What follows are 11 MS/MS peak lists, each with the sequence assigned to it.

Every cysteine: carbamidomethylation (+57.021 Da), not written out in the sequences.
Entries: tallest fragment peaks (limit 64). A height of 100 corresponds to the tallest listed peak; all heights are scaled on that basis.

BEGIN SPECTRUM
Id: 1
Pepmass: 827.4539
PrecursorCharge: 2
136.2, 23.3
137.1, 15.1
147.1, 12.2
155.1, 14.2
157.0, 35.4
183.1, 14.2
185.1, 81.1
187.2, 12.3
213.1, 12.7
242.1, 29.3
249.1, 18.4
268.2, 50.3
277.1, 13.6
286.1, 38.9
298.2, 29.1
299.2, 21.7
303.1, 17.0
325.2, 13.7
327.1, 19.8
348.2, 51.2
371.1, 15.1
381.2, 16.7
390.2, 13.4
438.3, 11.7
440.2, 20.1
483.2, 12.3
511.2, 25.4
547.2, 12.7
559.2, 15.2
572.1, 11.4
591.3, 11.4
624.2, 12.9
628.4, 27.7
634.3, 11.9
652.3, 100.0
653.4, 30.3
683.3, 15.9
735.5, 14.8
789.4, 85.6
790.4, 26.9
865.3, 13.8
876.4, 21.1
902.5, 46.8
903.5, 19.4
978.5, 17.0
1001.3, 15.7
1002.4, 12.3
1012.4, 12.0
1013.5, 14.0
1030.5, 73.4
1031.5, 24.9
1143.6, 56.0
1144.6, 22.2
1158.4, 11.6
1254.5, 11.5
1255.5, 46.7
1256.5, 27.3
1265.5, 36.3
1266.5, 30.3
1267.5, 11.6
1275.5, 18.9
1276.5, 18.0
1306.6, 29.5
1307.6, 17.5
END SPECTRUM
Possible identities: {"ALYYLQIHPQELR(+10)": "firm"}
Source protein: DNA damage-binding protein 1 (DDB1, Q16531) | Species: Homo sapiens | Residues whose order the peaks leave open: A1-Y3, P9-E11, L12-R13
Fragment annotation: 652.3: y5; 789.4: y6; 185.1: y1 or b2; 1030.5: y8; 1143.6: y9; 348.2: b3; 902.5: y7; 157.0: a2; 653.4: y5 13C; 1306.6: y10; 298.2: y2; 790.4: y6 13C; 511.2: b4; 1031.5: y8 13C; 1144.6: y9 13C; 903.5: y7 13C; 1307.6: y10 13C; 1013.5: y8-NH3; 865.3: b7; 624.2: b5; 483.2: a4; 634.3: y5-H2O

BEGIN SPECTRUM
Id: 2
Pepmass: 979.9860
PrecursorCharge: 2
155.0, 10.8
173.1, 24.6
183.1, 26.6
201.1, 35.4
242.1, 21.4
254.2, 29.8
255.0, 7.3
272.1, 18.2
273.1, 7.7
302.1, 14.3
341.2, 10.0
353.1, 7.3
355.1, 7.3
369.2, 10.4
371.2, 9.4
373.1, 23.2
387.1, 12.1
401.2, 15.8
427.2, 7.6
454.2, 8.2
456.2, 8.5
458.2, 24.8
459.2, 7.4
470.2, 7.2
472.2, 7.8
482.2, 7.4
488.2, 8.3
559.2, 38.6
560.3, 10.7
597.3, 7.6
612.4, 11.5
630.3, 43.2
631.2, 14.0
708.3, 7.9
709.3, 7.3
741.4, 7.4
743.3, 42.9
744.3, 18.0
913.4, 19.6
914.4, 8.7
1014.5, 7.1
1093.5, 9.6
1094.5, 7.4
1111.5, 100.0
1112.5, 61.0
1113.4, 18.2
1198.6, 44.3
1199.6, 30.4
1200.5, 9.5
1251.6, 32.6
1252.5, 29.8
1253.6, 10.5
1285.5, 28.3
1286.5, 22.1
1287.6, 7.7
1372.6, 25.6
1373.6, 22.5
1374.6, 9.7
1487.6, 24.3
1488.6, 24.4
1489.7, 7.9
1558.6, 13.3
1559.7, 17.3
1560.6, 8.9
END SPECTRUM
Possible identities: {"VTAEADSSSPTGILATSESK(+8)": "firm"}
Source protein: Shootin-1 (SHTN1, A0MZ66) | Species: Homo sapiens | Residues whose order the peaks leave open: V1-T2, G12-I13
Fragment annotation: 1111.5: y11; 1112.5: y11 13C; 1198.6: y12; 630.3: y6; 743.3: y7; 559.2: y5; 201.1: b2; 1199.6: y12 13C; 254.2: b3-H2O; 1285.5: y13; 183.1: b2-H2O; 1372.6: y14; 458.2: y4; 173.1: a2; 1488.6: y15 13C; 1487.6: y15; 373.1: a4; 1373.6: y14 13C; 1286.5: y13 13C; 242.1: y2; 913.4: y9; 272.1: b3; 744.3: y7 13C; 401.2: b4; 631.2: y6 13C; 1558.6: y16; 155.0: y1; 560.3: y5 13C; 1093.5: y11-H2O; 371.2: y3; 914.4: y9 13C; 454.2: b5-H2O; 472.2: b5; 459.2: y4 13C; 353.1: y3-H2O; 1014.5: y10

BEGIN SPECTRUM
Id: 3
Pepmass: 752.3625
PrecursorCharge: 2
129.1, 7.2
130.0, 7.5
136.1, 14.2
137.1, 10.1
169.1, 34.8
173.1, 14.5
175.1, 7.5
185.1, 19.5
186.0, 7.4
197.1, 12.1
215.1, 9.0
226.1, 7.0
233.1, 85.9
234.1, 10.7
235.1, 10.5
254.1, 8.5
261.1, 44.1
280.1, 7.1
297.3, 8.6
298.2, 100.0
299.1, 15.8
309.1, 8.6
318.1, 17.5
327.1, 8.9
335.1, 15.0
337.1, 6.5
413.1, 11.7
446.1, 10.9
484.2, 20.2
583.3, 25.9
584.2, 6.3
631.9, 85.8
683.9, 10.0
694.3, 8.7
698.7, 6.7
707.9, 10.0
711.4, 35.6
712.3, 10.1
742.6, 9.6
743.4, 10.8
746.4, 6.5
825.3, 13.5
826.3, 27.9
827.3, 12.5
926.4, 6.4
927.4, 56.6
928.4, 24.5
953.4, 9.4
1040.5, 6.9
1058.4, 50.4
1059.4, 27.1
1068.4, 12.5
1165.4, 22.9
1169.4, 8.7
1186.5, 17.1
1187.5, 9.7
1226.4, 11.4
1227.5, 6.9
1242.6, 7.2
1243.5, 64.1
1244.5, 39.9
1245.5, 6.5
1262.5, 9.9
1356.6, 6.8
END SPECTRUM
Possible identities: {"M(ox)LGQMTDQVADLR(+10)": "firm"}
Source protein: Vinculin (VCL, P18206) | Species: Homo sapiens | Residues whose order the peaks leave open: none
Fragment annotation: 298.2: y2; 233.1: a2; 1243.5: y11; 927.4: y8; 1058.4: y9; 261.1: b2; 1244.5: y11 13C; 711.4: y6; 826.3: y7; 1059.4: y9 13C; 583.3: y5; 928.4: y8 13C; 484.2: y4; 185.1: y1; 318.1: b3; 1186.5: y10; 827.3: y7 13C; 413.1: y3; 1226.4: y11-NH3; 446.1: b4; 743.4: prec-H2O^2; 712.3: y6 13C; 1187.5: y10 13C; 1169.4: y10-NH3; 694.3: y6-NH3; 280.1: y2-H2O; 1227.5: y11-NH3 13C; 1040.5: y9-H2O; 1356.6: y12; 584.2: y5 13C

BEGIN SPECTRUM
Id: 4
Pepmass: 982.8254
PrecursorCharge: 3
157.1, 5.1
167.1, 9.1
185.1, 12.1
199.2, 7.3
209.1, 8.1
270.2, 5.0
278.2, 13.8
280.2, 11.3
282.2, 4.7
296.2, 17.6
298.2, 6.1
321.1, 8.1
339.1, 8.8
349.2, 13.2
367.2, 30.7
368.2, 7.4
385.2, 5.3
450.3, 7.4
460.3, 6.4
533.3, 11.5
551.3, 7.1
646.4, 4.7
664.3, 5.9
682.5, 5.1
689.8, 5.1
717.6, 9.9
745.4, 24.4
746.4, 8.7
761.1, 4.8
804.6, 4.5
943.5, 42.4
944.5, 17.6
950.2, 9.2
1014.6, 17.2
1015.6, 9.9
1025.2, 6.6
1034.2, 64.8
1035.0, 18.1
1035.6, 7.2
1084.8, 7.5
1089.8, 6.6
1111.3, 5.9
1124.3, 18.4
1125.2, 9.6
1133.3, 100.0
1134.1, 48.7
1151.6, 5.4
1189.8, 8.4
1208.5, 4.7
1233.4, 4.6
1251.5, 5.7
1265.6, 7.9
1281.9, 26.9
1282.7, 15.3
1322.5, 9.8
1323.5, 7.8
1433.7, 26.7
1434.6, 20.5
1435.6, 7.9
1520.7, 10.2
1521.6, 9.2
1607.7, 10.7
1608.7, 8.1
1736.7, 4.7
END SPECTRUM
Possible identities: {"EPSAPSIPTPAYQSSPAGGHAPTPPTPAPR(+10)": "firm"}
Source protein: Programmed cell death 6-interacting protein (PDCD6IP, Q8WUM4) | Species: Homo sapiens | Residues whose order the peaks leave open: E1-A4, S6-I7, P10-A11, Y12-Q13, P16-A17, P22-T23, P24-T26, P27-A28
Fragment annotation: 1133.3: y23^2; 1034.2: y21^2; 943.5: y9; 367.2: b4-H2O; 1281.9: y26^2; 1433.7: y15; 745.4: y7; 1434.6: y15 13C; 296.2: b3-H2O; 944.5: y9 13C; 1014.6: y10; 185.1: y1; 533.3: y5-H2O; 1520.7: y16; 1015.6: y10 13C; 717.6: y15^2; 950.2: y19^2; 1521.6: y16 13C; 167.1: y1-H2O; 746.4: y7 13C; 1189.8: y24^2 or b25-H2O^2; 209.1: b2-H2O; 1265.6: y13; 1084.8: y22^2; 368.2: b4-H2O 13C; 450.3: y4; 199.2: a2; 1025.2: y21-H2O^2; 664.3: b7-H2O; 1151.6: y11; 385.2: b4; 682.5: b7; 689.8: y21^3; 761.1: y16^2; 1208.5: y12; 282.2: y2; 1233.4: y25^2; 804.6: y17^2

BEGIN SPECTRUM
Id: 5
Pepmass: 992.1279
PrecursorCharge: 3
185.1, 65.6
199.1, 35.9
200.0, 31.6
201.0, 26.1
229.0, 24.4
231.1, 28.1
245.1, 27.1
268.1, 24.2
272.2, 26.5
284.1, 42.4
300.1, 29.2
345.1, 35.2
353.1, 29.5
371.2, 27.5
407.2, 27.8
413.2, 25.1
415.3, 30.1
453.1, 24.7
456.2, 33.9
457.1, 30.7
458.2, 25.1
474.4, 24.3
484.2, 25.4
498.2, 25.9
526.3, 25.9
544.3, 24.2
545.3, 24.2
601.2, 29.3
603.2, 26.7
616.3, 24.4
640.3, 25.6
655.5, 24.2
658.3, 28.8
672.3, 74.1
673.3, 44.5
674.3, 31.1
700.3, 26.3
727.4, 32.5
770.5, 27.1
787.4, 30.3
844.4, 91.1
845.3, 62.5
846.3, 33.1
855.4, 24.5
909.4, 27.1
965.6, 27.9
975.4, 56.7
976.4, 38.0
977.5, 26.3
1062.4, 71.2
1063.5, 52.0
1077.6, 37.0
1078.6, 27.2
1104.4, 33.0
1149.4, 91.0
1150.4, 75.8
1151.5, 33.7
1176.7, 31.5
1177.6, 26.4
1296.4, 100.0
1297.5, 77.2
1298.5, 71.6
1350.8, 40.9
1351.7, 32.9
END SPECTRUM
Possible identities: {"YDQATDTILTVTENIFSSMGDAGEMVR(+10)": "firm"}
Source protein: Talin-1 (TLN1, Q9Y490) | Species: Homo sapiens | Residues whose order the peaks leave open: Y1-Q3, A4-I15
Fragment annotation: 1296.4: y12; 844.4: y8; 1149.4: y11; 1297.5: y12 13C; 1150.4: y11 13C; 672.3: y6; 1062.4: y10; 185.1: y1; 845.3: y8 13C; 975.4: y9; 1063.5: y10 13C; 284.1: y2; 976.4: y9 13C; 1104.4: b10-H2O; 787.4: y7; 415.3: y3; 601.2: y5; 407.2: b3; 526.3: y4-H2O; 544.3: y4

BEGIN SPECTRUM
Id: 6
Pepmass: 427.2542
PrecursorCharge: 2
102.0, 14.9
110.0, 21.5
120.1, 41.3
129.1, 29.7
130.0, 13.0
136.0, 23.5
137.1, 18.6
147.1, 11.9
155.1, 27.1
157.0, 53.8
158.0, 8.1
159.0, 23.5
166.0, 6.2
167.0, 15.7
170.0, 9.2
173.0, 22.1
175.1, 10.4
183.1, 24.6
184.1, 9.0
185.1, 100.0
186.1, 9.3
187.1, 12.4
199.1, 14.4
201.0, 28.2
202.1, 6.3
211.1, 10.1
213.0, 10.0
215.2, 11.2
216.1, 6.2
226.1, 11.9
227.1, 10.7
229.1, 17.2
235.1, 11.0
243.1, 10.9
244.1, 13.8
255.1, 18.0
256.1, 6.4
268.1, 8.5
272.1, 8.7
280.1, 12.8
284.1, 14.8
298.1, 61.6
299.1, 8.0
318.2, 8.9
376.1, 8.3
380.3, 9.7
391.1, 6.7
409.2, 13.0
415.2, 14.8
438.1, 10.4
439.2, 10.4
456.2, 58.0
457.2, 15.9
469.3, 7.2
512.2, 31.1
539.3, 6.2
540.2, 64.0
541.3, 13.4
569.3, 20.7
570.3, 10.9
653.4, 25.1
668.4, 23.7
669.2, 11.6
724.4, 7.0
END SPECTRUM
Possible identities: {"EAIIELR(+10)": "firm"}
Source protein: RalA-binding protein 1 (RALBP1, Q15311) | Species: Homo sapiens | Residues whose order the peaks leave open: I4-E5
Fragment annotation: 185.1: y1; 540.2: y4; 298.1: y2; 201.0: b2; 653.4: y5; 183.1: b2-H2O; 173.0: a2; 167.0: y1-H2O; 102.0: a1; 541.3: y4 13C; 409.2: b4-H2O or y3-H2O; 280.1: y2-H2O; 724.4: y6

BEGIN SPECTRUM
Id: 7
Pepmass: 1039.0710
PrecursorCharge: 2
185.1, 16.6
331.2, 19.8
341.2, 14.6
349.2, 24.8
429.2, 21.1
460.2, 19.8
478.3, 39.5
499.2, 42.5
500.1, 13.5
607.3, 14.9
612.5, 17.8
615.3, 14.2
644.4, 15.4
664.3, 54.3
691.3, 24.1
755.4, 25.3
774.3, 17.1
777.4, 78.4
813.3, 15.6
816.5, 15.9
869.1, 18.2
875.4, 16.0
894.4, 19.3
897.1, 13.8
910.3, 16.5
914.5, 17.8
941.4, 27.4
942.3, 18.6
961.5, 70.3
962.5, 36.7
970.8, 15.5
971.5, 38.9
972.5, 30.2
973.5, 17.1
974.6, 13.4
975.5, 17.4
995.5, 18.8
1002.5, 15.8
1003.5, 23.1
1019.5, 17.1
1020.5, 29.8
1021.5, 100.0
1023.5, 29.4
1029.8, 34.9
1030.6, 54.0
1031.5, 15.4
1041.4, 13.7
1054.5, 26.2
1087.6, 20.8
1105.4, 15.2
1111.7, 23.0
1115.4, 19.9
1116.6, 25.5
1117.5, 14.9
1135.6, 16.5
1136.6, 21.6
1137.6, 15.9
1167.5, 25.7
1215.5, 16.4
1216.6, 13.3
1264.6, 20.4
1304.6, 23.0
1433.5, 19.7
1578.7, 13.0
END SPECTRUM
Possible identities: {"K(+8)LEEK(+8)EHLLQSNIGTGEK(+8)": "firm"}
Source protein: E3 ubiquitin-protein ligase BRE1A (RNF20, Q5VTR2) | Species: Homo sapiens | Residues whose order the peaks leave open: E3-K5, S11-I13, G14-T15, G16-K18
Fragment annotation: 499.2: y5; 971.5: y17^2; 1029.8: prec-H2O^2; 1023.5: b8; 941.4: y9; 1054.5: y10; 1167.5: y11; 755.4: b6-H2O; 1304.6: y12; 1136.6: b9; 1264.6: b10; 995.5: a8; 942.3: y9 13C; 869.1: b15^2; 914.5: y16^2; 910.3: b7; 1137.6: b9 13C; 813.3: y8; 644.4: b5; 341.2: y3; 500.1: y5 13C; 1578.7: b13

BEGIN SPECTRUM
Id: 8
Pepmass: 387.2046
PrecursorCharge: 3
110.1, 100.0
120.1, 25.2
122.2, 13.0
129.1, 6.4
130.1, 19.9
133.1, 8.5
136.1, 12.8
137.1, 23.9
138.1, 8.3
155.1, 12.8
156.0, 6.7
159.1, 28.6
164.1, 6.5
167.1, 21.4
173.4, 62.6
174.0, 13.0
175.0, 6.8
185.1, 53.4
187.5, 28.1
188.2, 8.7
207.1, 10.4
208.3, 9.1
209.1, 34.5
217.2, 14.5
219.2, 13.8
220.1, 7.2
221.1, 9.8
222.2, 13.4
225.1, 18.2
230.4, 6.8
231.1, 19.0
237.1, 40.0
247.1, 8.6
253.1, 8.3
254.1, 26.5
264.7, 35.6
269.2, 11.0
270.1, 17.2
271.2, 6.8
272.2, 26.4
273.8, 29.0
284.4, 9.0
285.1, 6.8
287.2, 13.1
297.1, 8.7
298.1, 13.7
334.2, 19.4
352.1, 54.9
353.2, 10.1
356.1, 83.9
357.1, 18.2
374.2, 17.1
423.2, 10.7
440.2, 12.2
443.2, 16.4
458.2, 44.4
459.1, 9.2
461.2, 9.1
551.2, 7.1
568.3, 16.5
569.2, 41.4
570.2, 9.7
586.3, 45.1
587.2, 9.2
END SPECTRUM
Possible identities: {"HVHSIQWSR(+10)": "firm"}
Source protein: Mitogen-activated protein kinase kinase kinase 20 (MAP3K20, Q9NYL2) | Species: Homo sapiens | Residues whose order the peaks leave open: H1-V2
Fragment annotation: 110.1: immonium H; 356.1: b3-H2O; 352.1: b6^2; 185.1: y1; 586.3: y4; 458.2: y3; 237.1: b2; 209.1: a2; 159.1: immonium W; 254.1: y2-H2O; 272.2: y2; 167.1: y1-H2O; 231.1: b4^2; 357.1: b3-H2O 13C; 374.2: b3; 219.2: b2-H2O; 440.2: y3-H2O; 587.2: y4 13C; 459.1: y3 13C; 461.2: b4

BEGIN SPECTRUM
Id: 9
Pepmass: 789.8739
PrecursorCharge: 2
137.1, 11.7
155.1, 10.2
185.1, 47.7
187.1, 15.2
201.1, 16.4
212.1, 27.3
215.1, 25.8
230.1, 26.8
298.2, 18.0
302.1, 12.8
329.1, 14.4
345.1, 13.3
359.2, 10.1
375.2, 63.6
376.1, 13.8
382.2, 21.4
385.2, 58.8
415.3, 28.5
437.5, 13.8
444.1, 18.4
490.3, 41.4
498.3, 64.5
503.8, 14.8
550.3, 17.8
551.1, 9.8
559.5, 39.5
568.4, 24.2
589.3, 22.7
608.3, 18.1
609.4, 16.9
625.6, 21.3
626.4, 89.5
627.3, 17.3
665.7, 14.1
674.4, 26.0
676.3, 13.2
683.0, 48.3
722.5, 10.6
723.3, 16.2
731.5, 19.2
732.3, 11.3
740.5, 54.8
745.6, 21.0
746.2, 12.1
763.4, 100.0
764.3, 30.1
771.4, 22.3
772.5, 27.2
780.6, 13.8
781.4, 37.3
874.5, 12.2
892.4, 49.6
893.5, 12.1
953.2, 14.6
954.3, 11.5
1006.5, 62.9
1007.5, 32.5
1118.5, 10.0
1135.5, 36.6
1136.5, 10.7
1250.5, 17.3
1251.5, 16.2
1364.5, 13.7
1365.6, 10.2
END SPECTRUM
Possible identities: {"VDNDENEHQLSLR(+10)": "firm"}
Source protein: Nucleophosmin (NPM1, P06748) | Species: Homo sapiens | Residues whose order the peaks leave open: none
Fragment annotation: 763.4: y6; 626.4: y5; 498.3: y4; 1006.5: y8; 385.2: y3; 740.5: y12^2; 892.4: y7; 683.0: y11^2; 185.1: y1; 1135.5: y9; 1007.5: y8 13C; 764.3: y6 13C; 215.1: b2; 568.4: y9^2; 382.2: y6^2; 444.1: b4; 608.3: y5-H2O; 298.2: y2; 627.3: y5 13C; 1250.5: y10; 1251.5: y10 13C; 187.1: a2; 503.8: y8^2; 953.2: b8; 329.1: b3; 1364.5: y11; 893.5: y7 13C; 1136.5: y9 13C; 1365.6: y11 13C

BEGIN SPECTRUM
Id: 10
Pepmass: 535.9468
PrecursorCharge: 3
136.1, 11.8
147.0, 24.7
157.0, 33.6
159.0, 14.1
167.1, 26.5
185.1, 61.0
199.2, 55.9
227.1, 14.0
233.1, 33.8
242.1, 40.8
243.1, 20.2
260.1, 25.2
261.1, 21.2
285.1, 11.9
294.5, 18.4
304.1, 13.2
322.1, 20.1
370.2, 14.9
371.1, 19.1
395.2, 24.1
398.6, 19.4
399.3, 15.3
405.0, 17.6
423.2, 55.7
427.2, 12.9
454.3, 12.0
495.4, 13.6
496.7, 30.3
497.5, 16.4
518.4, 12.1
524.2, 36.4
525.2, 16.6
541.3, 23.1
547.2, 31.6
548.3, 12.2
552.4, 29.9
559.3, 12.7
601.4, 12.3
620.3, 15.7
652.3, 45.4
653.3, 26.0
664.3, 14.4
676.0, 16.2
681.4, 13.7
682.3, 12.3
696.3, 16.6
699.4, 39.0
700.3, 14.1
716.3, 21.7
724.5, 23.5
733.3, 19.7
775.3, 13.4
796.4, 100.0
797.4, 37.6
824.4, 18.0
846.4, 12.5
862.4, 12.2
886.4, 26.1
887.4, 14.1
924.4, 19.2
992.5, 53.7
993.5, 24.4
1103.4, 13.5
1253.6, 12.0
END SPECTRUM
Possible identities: {"ASPPSLEQPYLTHR(+10)": "firm"}
Source protein: WD repeat-containing protein 46 (WDR46, O15213) | Species: Homo sapiens | Residues whose order the peaks leave open: A1-S2, S5-E7, Y10-L11
Fragment annotation: 796.4: y6; 185.1: y1; 423.2: y3; 699.4: y5; 797.4: y6 13C; 167.1: y1-H2O; 724.5: y12^2; 322.1: y2; 924.4: y7; 676.0: y11^2; 664.3: b7-H2O; 159.0: b2; 700.3: y5 13C; 681.4: y5-H2O; 304.1: y2-H2O; 518.4: y4-H2O or y8-H2O^2; 1253.6: y10; 136.1: immonium Y

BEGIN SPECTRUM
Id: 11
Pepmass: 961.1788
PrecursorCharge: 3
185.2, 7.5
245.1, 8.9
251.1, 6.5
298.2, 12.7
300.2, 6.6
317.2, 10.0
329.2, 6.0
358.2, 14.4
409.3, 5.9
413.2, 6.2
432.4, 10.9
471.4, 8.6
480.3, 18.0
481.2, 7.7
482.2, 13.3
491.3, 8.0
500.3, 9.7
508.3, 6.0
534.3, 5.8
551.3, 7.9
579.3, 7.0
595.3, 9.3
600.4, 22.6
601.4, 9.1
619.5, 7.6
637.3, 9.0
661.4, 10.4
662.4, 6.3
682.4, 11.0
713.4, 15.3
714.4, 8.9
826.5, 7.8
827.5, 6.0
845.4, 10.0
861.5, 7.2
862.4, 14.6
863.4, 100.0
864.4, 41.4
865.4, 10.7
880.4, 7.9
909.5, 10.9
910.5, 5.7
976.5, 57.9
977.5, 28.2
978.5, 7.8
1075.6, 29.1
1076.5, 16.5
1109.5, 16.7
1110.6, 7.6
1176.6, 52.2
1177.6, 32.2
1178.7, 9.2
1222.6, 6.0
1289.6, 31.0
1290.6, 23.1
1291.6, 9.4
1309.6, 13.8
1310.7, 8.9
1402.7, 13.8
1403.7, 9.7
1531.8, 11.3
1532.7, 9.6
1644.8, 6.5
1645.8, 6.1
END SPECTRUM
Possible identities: {"YSNDVTSLPFLLEILTVLPEEVHSR(+10)": "firm"}
Source protein: Transportin-3 (TNPO3, Q9Y5L0) | Species: Homo sapiens | Residues whose order the peaks leave open: Y1-S2, N3-V5, T6-L8, P9-L11, P19-E20, H23-S24
Fragment annotation: 863.4: y7; 976.5: y8; 1176.6: y10; 864.4: y7 13C; 1177.6: y10 13C; 1289.6: y11; 1075.6: y9; 1290.6: y11 13C; 1076.5: y9 13C; 862.4: b8-H2O; 1402.7: y12; 1531.8: y13; 432.4: y7^2; 845.4: y7-H2O; 1403.7: y12 13C; 1532.7: y13 13C; 637.3: y5; 491.3: y4-NH3; 551.3: a5; 880.4: b8; 185.2: y1; 579.3: b5; 1644.8: y14; 251.1: b2; 1645.8: y14 13C; 508.3: y4; 409.3: y3

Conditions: Organism of origin: Homo sapiens. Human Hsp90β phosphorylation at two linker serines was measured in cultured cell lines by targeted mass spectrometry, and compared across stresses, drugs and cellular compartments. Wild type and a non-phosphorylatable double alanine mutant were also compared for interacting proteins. Analysis was carried out on Orbitrap Fusion. Low-resolution MS/MS; allow 0.5 m/z on fragment masses.